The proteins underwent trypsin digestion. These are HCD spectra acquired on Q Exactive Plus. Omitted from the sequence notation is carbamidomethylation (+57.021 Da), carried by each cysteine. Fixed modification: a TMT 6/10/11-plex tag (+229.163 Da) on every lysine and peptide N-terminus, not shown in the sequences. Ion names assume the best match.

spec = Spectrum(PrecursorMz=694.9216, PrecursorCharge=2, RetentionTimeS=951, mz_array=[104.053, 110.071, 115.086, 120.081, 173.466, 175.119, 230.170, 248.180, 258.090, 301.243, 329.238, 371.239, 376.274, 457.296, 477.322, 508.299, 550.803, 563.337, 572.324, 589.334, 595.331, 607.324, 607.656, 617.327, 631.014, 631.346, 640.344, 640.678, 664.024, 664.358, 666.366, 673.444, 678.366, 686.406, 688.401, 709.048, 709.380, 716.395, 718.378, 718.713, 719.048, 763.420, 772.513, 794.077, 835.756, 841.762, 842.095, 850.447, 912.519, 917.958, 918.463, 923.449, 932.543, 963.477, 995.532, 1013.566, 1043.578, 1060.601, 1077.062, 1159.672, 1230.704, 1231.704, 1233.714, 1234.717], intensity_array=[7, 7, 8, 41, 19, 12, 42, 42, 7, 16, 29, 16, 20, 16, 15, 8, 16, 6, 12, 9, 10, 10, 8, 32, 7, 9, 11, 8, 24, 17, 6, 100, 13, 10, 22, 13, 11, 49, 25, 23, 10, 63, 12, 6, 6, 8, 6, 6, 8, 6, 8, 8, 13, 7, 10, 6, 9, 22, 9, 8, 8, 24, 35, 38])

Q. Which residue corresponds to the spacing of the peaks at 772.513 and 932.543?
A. The spacing comes out at 160.030. That corresponds to cysteine (C) with carbamidomethylation, residue mass 160.031.

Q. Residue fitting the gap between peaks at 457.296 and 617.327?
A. Spacing 160.031 -> cysteine (C) with carbamidomethylation, residue mass 160.031.

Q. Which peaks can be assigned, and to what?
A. 376.274 = y1; 477.322 = y2; 673.444 = y4; 772.513 = y5; 932.543 = y6; 1060.601 = y7; 329.238 = b1; 457.296 = b2; 617.327 = b3; 716.395 = b4; 912.519 = b6; 1013.566 = b7; 1043.578 = y7-NH3; 301.243 = a1; 589.334 = a3; 688.401 = a4; 686.406 = precursor-NH3 2+; 230.170 = cleaved tag

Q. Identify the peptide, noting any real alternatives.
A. VQCVPVTK (prob. 99%)

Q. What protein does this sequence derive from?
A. Putative GAMM1 protein (CTHT_0046200, G0S9K4, Chaetomium thermophilum), residues 285 to 292.

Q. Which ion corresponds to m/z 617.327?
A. Ion: b3. m/z: 617.327. Corresponds to the first 3 residues (VQC), charge 1+.